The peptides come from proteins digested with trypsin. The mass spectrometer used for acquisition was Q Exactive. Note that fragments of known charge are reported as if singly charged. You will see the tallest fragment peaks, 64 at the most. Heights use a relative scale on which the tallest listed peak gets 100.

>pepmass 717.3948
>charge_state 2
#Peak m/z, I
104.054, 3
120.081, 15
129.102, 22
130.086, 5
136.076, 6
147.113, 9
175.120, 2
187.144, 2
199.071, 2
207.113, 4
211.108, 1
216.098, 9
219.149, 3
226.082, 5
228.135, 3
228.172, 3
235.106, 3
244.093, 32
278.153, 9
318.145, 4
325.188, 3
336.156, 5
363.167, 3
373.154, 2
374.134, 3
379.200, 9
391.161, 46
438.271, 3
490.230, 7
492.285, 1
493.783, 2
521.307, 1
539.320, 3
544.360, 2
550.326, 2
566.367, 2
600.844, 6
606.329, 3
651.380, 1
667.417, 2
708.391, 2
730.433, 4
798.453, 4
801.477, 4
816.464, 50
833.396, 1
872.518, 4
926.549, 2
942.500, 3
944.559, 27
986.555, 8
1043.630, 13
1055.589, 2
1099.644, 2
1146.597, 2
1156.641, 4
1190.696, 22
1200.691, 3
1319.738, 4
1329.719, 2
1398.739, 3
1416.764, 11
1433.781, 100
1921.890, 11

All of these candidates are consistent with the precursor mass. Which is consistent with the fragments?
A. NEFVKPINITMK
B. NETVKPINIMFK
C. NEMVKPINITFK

It is A, NEFVKPINITMK. Counting the matched b and y ions gives 16 for A, 4 for B and 4 for C.

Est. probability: 0.99
Labelled peaks: 104.054 is Imm-M, 120.081 is Imm-F, 129.102 is y1-H2O, 130.086 is y1-NH3, 147.113 is y1, 216.098 is a2, 226.082 is b2-H2O, 228.135 is IN internal, 228.172 is VK internal, 244.093 is b2, 278.153 is y2, 325.188 is PIN internal, 363.167 is a3, 373.154 is b3-H2O, 374.134 is b3-NH3, 379.200 is y3, 391.161 is b3, 438.271 is PINI internal, 490.230 is b4, 492.285 is y4, 539.320 is PINIT internal, 606.329 is y5, 708.391 is parent-H2O^2+, 798.453 is y7-H2O, 816.464 is y7, 926.549 is y8-H2O, 942.500 is b8, 944.559 is y8, 1043.630 is y9, 1055.589 is b9, 1156.641 is b10, 1190.696 is y10, 1319.738 is y11, 1433.781 is parent